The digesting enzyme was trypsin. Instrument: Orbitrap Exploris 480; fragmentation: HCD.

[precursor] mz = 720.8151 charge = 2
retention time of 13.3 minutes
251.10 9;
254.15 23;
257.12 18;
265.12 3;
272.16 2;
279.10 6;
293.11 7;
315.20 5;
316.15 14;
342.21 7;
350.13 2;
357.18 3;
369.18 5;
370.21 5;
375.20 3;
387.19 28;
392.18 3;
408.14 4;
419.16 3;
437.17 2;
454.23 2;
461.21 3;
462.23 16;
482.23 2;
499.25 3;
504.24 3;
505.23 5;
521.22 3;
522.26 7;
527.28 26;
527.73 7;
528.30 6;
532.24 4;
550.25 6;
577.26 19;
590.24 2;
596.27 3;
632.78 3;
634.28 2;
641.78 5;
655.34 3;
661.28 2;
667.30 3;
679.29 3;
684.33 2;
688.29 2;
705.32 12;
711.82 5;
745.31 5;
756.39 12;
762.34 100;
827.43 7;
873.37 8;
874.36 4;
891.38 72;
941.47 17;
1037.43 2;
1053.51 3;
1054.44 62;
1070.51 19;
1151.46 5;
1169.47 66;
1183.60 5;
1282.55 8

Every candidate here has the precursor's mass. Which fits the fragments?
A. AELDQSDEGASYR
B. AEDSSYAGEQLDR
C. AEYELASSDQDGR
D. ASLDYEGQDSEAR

The answer is D. Ion types: b and y; matched: 0 for A, 0 for B, 1 for C and 15 for D.

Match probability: 99%
Peak labels:
internal-DY-CO 251.10
b(3)-H2O 254.15
internal-YE-CO 265.12
b(3) 272.16
internal-DY 279.10
internal-YE 293.11
internal-SLD 316.15
internal-YEG 350.13
b(4)-H2O 369.18
y(3) 375.20
b(4) 387.19
internal-LDY 392.18
internal-DYE 408.14
y(4) 462.23
internal-LDYE 521.22
a(5) 522.26
y(9) 2+ 527.73
b(5)-H2O 532.24
b(5) 550.25
y(5) 577.26
y(11)-H2O 2+ 632.78
y(11) 2+ 641.78
b(6)-H2O 661.28
b(6) 679.29
y(6)-NH3 688.29
y(6) 705.32
y(7)-NH3 745.31
y(7) 762.34
y(8)-H2O 873.37
y(8)-NH3 874.36
y(8) 891.38
y(9) 1054.44
y(10)-H2O 1151.46
y(10) 1169.47
y(11) 1282.55